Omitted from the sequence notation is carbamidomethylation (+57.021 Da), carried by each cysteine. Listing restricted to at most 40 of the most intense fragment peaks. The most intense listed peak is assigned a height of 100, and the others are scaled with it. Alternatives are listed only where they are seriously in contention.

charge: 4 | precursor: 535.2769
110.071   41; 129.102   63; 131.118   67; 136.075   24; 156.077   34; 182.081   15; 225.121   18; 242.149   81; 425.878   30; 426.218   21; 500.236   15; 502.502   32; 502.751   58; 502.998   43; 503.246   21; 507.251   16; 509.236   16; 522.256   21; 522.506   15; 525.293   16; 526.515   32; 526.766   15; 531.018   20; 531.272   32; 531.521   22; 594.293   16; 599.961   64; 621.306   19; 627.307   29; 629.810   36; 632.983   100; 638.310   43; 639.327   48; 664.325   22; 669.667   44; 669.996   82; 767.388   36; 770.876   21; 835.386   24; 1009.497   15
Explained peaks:
110.071  H immonium
156.077  y1
225.121  b2-NH3
242.149  b2
425.878  y10+++
426.218  y3
500.236  int. EEIQ
509.236  int. HEEI
525.293  y4
531.018  precursor-NH3++++
531.272  precursor-NH3++++ iso1
531.521  precursor-NH3++++ iso2
599.961  y14+++
621.306  b10-NH3++
629.810  b10++
632.983  y15+++
638.310  y10++
639.327  y5
767.388  y6
770.876  y12++
835.386  y13++
1009.497  y8
Likeliest peptide: LQVKEHQHEEIQNVRNH
Certainty: 99%
Lower-ranked matches: none in contention
Modified residues: none; Elemental formula: C90H144N32O29; Calculated mass: 2137.0777 Da; Mass error: +0.4 ppm; Matched intensity: 55%; Source protein: Atlastin-3 (ATL3, Q6DD88); Residues: 236-252; Protein's organism: Homo sapiens; Observed mass: 2137.078 Da; Residues whose order the peaks leave open: L1-Q2, H6-Q7, H8-E9, R15-N16

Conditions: The sample analysed here came from Homo sapiens. The experiment used HCD for fragmentation.